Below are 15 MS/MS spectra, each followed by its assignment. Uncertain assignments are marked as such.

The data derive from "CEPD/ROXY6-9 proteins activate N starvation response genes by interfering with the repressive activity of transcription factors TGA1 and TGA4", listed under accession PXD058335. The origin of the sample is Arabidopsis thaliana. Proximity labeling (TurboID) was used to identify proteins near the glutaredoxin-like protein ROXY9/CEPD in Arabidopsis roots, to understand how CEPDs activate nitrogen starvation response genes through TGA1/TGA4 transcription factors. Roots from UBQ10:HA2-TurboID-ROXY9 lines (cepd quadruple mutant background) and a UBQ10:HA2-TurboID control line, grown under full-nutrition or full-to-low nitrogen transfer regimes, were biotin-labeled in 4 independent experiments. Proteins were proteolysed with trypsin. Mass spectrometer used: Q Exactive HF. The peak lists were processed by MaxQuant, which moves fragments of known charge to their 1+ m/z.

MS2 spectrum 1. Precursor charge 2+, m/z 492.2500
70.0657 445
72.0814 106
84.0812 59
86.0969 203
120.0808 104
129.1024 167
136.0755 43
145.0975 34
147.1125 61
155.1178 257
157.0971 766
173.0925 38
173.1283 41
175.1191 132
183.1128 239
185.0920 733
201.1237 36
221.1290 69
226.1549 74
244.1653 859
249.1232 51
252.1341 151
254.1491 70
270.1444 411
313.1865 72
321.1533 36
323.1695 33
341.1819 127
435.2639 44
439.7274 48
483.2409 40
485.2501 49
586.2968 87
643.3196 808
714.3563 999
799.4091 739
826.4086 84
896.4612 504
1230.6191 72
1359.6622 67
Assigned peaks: none made
Peptide candidates: no peptide assigned
Measured neutral mass: 982.485 Da

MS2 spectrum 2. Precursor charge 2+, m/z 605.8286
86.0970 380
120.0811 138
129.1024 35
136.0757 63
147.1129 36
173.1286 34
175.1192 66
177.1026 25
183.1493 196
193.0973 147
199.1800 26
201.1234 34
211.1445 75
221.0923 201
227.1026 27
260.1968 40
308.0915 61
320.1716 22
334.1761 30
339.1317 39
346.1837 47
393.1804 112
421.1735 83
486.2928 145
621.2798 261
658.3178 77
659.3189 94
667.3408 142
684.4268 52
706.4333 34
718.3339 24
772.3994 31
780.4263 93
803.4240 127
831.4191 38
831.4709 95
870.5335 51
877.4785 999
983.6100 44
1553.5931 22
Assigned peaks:
* 175.1192 = y1
* 667.3408 = y5
* 780.4263 = y6
* 877.4785 = y7
* 221.0923 = b2
* 334.1761 = b3
* 193.0973 = a2
* 183.1493 = int IP-CO
* 211.1445 = int IP
* 86.0970 = L/I immonium
* 136.0757 = Y immonium
Peptide candidates:
* GYIPLS[+27.9949]TYLR, 0.55
* GYIPLST[+27.9949]YLR, 0.30
* none of these, 0.15
The site of the modification is ambiguous.
Measured neutral mass: 1209.643 Da

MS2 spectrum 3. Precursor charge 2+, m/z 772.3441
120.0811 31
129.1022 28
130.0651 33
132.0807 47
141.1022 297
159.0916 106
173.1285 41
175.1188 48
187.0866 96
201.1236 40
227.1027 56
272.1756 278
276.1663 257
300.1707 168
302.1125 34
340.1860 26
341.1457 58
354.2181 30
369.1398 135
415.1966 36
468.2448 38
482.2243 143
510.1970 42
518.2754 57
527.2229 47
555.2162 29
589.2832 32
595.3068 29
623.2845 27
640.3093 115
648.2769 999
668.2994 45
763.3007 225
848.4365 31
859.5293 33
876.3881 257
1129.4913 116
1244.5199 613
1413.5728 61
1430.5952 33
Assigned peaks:
* 175.1188 = y1
* 276.1663 = y2
* 648.2769 = y5
* 763.3007 = y6
* 876.3881 = y7
* 1129.4913 = y10
* 1244.5199 = y11
* 1430.5952 = y12
* 300.1707 = b2
* 415.1966 = b3
* 668.2994 = b6
* 1413.5728 = y12-NH3
* 272.1756 = a2
* 640.3093 = a6
* 302.1125 = int WD
* 369.1398 = int DD[-18.0106]GV
* 159.0916 = W immonium
Peptide candidates:
* LWDD[-18.0106]GVIDPC[+57.0215]DTR, 0.85
* none of these, 0.15
Calculated monoisotopic mass: 1542.6773 Da; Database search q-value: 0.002; Measured neutral mass: 1542.674 Da

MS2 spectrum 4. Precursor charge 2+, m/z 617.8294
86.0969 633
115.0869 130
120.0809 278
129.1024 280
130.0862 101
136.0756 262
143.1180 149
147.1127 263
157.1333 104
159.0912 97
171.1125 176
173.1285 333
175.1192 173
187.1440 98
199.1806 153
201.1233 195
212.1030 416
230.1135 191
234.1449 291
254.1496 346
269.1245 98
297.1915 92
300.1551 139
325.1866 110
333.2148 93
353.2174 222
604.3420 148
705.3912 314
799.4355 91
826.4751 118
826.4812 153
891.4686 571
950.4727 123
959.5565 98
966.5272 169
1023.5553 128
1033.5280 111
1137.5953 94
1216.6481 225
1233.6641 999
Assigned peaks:
* 147.1127 = y1
* 234.1449 = y2
* 333.2148 = y3
* 966.5272 = y8
* 1023.5553 = y9
* 1137.5953 = y10
* 212.1030 = b2
* 269.1245 = b3
* 129.1024 = y1-H2O
* 130.0862 = y1-NH3
* 959.5565 = y9-CH4SO
* 86.0969 = L/I immonium
* 136.0756 = Y immonium
Peptide candidates:
* PNGPLM[+15.9949]LYVSK, 0.98
Calculated monoisotopic mass: 1233.6427 Da; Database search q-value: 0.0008; Source protein: Elongation factor 2 (LOS1, Q9ASR1); Species: Arabidopsis thaliana; Measured neutral mass: 1233.644 Da

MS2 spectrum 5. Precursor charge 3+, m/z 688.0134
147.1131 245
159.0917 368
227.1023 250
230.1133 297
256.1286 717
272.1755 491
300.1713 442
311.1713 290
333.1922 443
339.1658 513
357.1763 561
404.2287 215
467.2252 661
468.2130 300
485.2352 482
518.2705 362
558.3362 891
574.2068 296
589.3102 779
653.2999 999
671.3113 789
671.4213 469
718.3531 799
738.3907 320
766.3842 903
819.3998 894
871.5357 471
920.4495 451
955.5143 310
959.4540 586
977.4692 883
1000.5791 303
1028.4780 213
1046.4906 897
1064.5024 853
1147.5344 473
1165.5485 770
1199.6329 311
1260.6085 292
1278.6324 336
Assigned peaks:
* 147.1131 = y1
* 333.1922 = y2
* 404.2287 = y3
* 518.2705 = y4
* 589.3102 = y5
* 718.3531 = y6
* 819.3998 = y7
* 920.4495 = y8
* 977.4692 = y9
* 1064.5024 = y10
* 1165.5485 = y11
* 1278.6324 = y12
* 256.1286 = b2
* 357.1763 = b3
* 485.2352 = b4
* 671.3113 = b5
* 959.4540 = y9-H2O
* 1046.4906 = y10-H2O
* 1147.5344 = y11-H2O
* 339.1658 = b3-H2O
* 467.2252 = b4-H2O
* 468.2130 = b4-NH3
* 653.2999 = b5-H2O
* 766.3842 = b6-H2O
* 230.1133 = int TQ
* 272.1755 = int WL-CO
* 300.1713 = int WL
* 159.0917 = W immonium
Peptide candidates:
* [+27.9949]-INTQWLLTSGTTEANAWK, 0.90
Calculated monoisotopic mass: 2061.0167 Da; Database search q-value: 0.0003; Source protein: Streptavidin (P22629); Species: Streptomyces avidinii; Measured neutral mass: 2061.018 Da

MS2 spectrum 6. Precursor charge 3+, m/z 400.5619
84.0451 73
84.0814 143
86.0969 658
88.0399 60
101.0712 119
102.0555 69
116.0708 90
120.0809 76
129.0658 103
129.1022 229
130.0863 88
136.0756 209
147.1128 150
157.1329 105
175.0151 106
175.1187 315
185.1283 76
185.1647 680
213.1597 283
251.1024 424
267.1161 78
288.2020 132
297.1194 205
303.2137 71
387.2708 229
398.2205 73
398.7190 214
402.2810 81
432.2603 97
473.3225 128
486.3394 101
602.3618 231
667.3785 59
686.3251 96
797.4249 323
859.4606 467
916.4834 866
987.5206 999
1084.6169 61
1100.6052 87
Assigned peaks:
* 175.1187 = y1
* 303.2137 = y2
* 402.2810 = y3
* 473.3225 = y4
* 602.3618 = y5
* 859.4606 = y8
* 916.4834 = y9
* 987.5206 = y10
* 1100.6052 = y11
* 213.1597 = b2
* 185.1647 = a2
* 101.0712 = int AG-CO
* 129.0658 = int AG
* 157.1329 = int LA-CO
* 185.1283 = int LA
* 84.0451 = E-H2O immonium
* 84.0814 = K-NH3 immonium
* 86.0969 = L/I immonium
* 102.0555 = E immonium
Peptide candidates:
* VLAGGGE[+14.0157]EAVKR, 0.85
* none of these, 0.15
Calculated monoisotopic mass: 1198.6670 Da; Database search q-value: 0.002; Measured neutral mass: 1198.664 Da

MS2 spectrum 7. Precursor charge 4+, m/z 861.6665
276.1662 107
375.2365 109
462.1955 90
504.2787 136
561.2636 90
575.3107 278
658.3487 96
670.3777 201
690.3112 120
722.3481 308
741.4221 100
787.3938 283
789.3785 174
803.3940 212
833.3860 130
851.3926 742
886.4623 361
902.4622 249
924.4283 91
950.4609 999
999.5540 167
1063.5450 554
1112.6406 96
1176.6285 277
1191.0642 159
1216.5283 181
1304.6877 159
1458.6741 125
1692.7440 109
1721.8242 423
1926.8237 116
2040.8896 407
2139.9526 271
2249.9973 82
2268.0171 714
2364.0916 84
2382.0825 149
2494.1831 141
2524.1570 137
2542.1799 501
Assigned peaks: none made
Peptide candidates: unassigned
Measured neutral mass: 3442.637 Da

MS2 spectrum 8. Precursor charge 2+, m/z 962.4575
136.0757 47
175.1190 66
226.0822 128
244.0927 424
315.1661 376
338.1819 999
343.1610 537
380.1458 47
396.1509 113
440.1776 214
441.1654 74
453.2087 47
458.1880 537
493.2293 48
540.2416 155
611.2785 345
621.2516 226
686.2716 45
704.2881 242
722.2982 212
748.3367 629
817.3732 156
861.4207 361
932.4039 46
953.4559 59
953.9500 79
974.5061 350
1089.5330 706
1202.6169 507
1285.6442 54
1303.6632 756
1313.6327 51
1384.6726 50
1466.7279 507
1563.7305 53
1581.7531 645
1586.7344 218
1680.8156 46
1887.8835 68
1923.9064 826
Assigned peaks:
* 175.1190 = y1
* 338.1819 = y2
* 453.2087 = y3
* 540.2416 = y4
* 611.2785 = y5
* 748.3367 = y6
* 861.4207 = y7
* 974.5061 = y8
* 1089.5330 = y9
* 1202.6169 = y10
* 1303.6632 = y11
* 1466.7279 = y12
* 1581.7531 = y13
* 1680.8156 = y14
* 244.0927 = b2
* 343.1610 = b3
* 458.1880 = b4
* 621.2516 = b5
* 722.2982 = b6
* 1313.6327 = b11
* 1384.6726 = b12
* 1586.7344 = b14
* 1285.6442 = y11-H2O
* 1563.7305 = y13-H2O
* 226.0822 = b2-H2O
* 440.1776 = b4-H2O
* 441.1654 = b4-NH3
* 704.2881 = b6-H2O
* 817.3732 = b7-H2O
* 932.4039 = b8-H2O
* 315.1661 = a3
* 953.4559 = precursor-H2O²⁺
* 953.9500 = precursor-NH3²⁺
* 1923.9064 = precursor
* 380.1458 = int DYT
* 493.2293 = int DYTI
* 136.0757 = Y immonium
Peptide candidates:
* [+27.9949]-TNVDYTIDLLHASDYR, 0.75
* T[+27.9949]NVDYTIDLLHASDYR, 0.15
The site of the modification is ambiguous.
Measured neutral mass: 1922.900 Da

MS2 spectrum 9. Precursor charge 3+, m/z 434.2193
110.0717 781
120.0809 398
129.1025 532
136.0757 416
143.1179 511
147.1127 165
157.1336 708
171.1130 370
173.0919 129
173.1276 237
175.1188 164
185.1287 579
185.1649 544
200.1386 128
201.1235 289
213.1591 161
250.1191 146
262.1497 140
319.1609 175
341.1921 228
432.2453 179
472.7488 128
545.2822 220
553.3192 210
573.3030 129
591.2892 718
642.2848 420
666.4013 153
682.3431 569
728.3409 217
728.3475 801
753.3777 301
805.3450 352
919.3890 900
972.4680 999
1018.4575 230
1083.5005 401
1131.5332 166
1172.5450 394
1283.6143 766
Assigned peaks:
* 175.1188 = y1
* 591.2892 = y5
* 728.3475 = y6
* 972.4680 = y8
* 1172.5450 = y10
* 200.1386 = b2
* 573.3030 = b5
* 1083.5005 = y9-H2O
* 110.0717 = H immonium
* 120.0809 = F immonium
Peptide candidates:
* KAEPFHGS[+27.9949]FPR, 0.85
* none of these, 0.15
Calculated monoisotopic mass: 1299.6360 Da; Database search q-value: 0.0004; Measured neutral mass: 1299.636 Da

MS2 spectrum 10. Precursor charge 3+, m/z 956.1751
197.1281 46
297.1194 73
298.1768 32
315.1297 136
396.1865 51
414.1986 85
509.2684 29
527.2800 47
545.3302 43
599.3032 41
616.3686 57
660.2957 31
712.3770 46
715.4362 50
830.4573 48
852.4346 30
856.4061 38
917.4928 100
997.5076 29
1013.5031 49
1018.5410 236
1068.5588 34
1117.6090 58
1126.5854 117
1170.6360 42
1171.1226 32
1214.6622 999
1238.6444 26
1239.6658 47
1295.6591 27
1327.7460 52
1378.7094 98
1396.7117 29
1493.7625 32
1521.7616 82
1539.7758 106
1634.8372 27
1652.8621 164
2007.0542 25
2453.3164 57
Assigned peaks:
* 545.3302 = y5
* 616.3686 = y6
* 715.4362 = y7
* 830.4573 = y8
* 917.4928 = y9
* 1018.5410 = y10
* 1117.6090 = y11
* 1214.6622 = y12
* 1327.7460 = y13
* 2007.0542 = y19
* 1170.6360 = y22²⁺
* 2453.3164 = y23
* 315.1297 = b3
* 414.1986 = b4
* 527.2800 = b5
* 997.5076 = b9
* 1238.6444 = b11
* 1295.6591 = b12
* 1396.7117 = b13
* 1539.7758 = b14
* 1652.8621 = b15
* 297.1194 = b3-H2O
* 396.1865 = b4-H2O
* 509.2684 = b5-H2O
* 1378.7094 = b13-H2O
* 1521.7616 = b14-H2O
* 1634.8372 = b15-H2O
* 197.1281 = int PV
* 298.1768 = int PVT
* 599.3032 = int PVTSDV
Peptide candidates:
* EGQVIGYLHQLGTE[+14.0157]LPVTSDVAGEVLK, 0.90
Calculated monoisotopic mass: 2865.5124 Da; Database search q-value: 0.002; Measured neutral mass: 2865.503 Da

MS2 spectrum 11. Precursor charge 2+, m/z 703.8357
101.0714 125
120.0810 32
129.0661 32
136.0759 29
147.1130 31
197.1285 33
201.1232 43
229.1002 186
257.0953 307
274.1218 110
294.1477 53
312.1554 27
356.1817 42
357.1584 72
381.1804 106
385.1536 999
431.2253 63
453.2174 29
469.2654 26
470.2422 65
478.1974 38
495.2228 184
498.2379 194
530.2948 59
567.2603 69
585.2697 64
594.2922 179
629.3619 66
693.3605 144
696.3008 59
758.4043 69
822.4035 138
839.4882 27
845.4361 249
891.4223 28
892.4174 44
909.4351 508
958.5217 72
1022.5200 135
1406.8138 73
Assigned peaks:
* 147.1130 = y1
* 294.1477 = y2
* 381.1804 = y3
* 495.2228 = y4
* 594.2922 = y5
* 693.3605 = y6
* 822.4035 = y7
* 909.4351 = y8
* 1022.5200 = y9
* 274.1218 = b2
* 385.1536 = b3
* 498.2379 = b4
* 585.2697 = b5
* 431.2253 = y4-CH4SO
* 478.1974 = y4-NH3
* 530.2948 = y5-CH4SO
* 629.3619 = y6-CH4SO
* 758.4043 = y7-CH4SO
* 845.4361 = y8-CH4SO
* 891.4223 = y8-H2O
* 958.5217 = y9-CH4SO
* 567.2603 = b5-H2O
* 696.3008 = b6-H2O
* 357.1584 = a3
* 470.2422 = a4
* 201.1232 = int IS
* 312.1554 = int Q[-17.0265]IS
Peptide candidates:
* C[+57.0215]LQ[-17.0265]ISEVVNSM[+15.9949]K, 0.75
* none of these, 0.25
Measured neutral mass: 1405.657 Da

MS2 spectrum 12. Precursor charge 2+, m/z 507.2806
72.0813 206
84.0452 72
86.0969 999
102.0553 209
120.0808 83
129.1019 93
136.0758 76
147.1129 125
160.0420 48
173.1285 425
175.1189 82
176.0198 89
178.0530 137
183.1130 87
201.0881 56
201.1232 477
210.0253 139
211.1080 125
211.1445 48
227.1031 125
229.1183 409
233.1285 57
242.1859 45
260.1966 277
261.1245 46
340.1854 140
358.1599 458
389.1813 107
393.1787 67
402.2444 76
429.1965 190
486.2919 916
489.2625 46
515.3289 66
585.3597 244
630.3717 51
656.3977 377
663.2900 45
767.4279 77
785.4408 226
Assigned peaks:
* 147.1129 = y1
* 260.1966 = y2
* 486.2919 = y4
* 585.3597 = y5
* 656.3977 = y6
* 785.4408 = y7
* 229.1183 = b2
* 358.1599 = b3
* 429.1965 = b4
* 129.1019 = y1-H2O
* 242.1859 = y2-H2O
* 767.4279 = y7-H2O
* 211.1080 = b2-H2O
* 201.1232 = a2
* 201.0881 = int EA
* 227.1031 = int PE
* 340.1854 = int PEL
* 72.0813 = V immonium
* 84.0452 = E-H2O immonium
* 86.0969 = L/I immonium
* 102.0553 = E immonium
Peptide candidates:
* [+27.9949]-SIEAVPELK, 0.85
* none of these, 0.15
Calculated monoisotopic mass: 1012.5441 Da; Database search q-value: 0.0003; Measured neutral mass: 1012.547 Da

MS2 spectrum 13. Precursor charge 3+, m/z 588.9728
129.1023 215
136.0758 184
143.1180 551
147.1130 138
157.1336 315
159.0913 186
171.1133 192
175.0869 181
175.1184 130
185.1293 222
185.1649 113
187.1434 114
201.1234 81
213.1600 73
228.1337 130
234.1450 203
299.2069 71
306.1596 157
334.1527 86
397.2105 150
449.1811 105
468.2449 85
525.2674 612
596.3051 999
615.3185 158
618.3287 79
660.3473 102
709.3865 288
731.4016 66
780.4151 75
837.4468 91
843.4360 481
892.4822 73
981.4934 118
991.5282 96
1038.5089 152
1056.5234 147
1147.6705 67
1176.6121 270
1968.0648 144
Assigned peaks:
* 147.1130 = y1
* 234.1450 = y2
* 397.2105 = y3
* 468.2449 = y4
* 525.2674 = y5
* 596.3051 = y6
* 709.3865 = y7
* 780.4151 = y8
* 837.4468 = y9
* 981.4934 = y11
* 171.1133 = b2
* 228.1337 = b3
* 1056.5234 = b12
* 129.1023 = y1-H2O
* 1038.5089 = b12-H2O
* 143.1180 = a2
* 157.1336 = int AI-CO
* 185.1293 = int AI
* 136.0758 = Y immonium
Peptide candidates:
* GIGVENLTGSGAIAGAYSK, 0.99
Calculated monoisotopic mass: 1763.9054 Da; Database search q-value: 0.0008; Measured neutral mass: 1763.897 Da

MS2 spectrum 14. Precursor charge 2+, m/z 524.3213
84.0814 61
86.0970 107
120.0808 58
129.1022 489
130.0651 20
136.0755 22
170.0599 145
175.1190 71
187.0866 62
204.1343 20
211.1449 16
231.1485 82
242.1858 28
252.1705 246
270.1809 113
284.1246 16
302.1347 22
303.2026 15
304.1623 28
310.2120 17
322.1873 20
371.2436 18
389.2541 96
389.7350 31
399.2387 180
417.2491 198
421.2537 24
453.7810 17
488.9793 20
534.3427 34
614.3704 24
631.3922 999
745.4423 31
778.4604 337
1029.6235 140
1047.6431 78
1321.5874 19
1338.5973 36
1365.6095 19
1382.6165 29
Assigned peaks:
* 175.1190 = y1
* 322.1873 = y2
* 421.2537 = y3
* 534.3427 = y4
* 631.3922 = y5
* 778.4604 = y6
* 389.7350 = y6²⁺
* 453.7810 = y7²⁺
* 270.1809 = b2
* 417.2491 = b3
* 614.3704 = y5-NH3
* 252.1705 = b2-H2O
* 399.2387 = b3-H2O
* 242.1858 = a2
* 389.2541 = a3
* 211.1449 = int PL
* 310.2120 = int PLV
* 84.0814 = K-NH3 immonium
* 86.0970 = L/I immonium
* 120.0808 = F immonium
Peptide candidates:
* [+27.9949]-IKFPLVFR, 0.90
Calculated monoisotopic mass: 1046.6277 Da; Measured neutral mass: 1046.628 Da

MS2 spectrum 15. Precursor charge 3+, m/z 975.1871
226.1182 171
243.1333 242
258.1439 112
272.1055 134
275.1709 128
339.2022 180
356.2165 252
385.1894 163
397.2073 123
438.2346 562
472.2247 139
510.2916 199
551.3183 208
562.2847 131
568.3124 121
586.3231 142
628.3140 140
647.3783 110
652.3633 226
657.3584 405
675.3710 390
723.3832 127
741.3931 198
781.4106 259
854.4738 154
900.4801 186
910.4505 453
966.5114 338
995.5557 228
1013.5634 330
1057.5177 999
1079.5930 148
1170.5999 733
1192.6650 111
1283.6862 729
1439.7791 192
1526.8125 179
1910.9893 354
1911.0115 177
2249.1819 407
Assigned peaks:
* 275.1709 = y2
* 438.2346 = y3
* 551.3183 = y4
* 652.3633 = y5
* 781.4106 = y6
* 910.4505 = y7
* 1057.5177 = y8
* 1170.5999 = y9
* 1283.6862 = y10
* 1439.7791 = y12
* 1526.8125 = y13
* 1910.9893 = y16
* 2249.1819 = y20
* 243.1333 = b2
* 356.2165 = b3
* 675.3710 = b6
* 900.4801 = b9
* 1013.5634 = b10
* 258.1439 = y2-NH3
* 586.3231 = b5-H2O
* 657.3584 = b6-H2O
* 995.5557 = b10-H2O
* 647.3783 = a6
* 226.1182 = int APG
* 272.1055 = int PC[+71.0371]
* 339.2022 = int PGAL
* 385.1894 = int LPC[+71.0371]
* 472.2247 = int PC[+71.0371]LS
* 628.3140 = int PC[+71.0371]LSGV
Peptide candidates:
* ELLFTAPGALPC[+71.0371]LSGVILFEETLYQK, 0.70
* none of these, 0.30
Measured neutral mass: 2922.539 Da